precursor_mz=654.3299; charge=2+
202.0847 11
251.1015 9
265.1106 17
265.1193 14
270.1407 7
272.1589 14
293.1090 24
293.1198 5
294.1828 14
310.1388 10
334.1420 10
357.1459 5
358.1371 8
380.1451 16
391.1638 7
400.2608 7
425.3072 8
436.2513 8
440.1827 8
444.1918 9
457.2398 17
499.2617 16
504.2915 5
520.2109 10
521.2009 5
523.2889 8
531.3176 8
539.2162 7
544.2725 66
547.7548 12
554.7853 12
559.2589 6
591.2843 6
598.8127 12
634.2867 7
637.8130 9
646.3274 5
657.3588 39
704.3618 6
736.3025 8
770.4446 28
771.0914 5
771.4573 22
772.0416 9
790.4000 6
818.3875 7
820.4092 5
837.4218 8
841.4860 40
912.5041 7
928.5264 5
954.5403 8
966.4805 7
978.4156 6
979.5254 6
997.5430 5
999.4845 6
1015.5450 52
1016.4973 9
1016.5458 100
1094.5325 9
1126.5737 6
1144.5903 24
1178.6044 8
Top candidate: YESSALLSYFK
Confidence: near certain
Elemental formula: C62H90N12O19; Monoisotopic mass: 1306.6445 Da; Intensity explained: 46%; Bonds covered: 9 of 10; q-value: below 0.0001; Protein's organism: Flavobacterium johnsoniae; Measured neutral mass: 1306.645 Da
Interpreted peaks: 251.1015 -> internal-SY, 265.1193 -> a(2), 272.1589 -> internal-SAL, 293.1090 -> b(2), 294.1828 -> y(2), 380.1451 -> b(3), 457.2398 -> y(3), 499.2617 -> y(9)-H2O^2, 520.2109 -> b(5)-H2O, 544.2725 -> y(4), 657.3588 -> y(5), 770.4446 -> y(6), 841.4860 -> y(7), 928.5264 -> y(8), 997.5430 -> y(9)-H2O, 1015.5450 -> y(9), 1126.5737 -> y(10)-H2O, 1144.5903 -> y(10)

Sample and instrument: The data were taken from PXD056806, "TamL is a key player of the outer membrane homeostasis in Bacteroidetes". The specimen is from Flavobacterium johnsoniae. The sample: medium: CYE medium. The protease used was trypsin. MS/MS acquired on timsTOF Pro.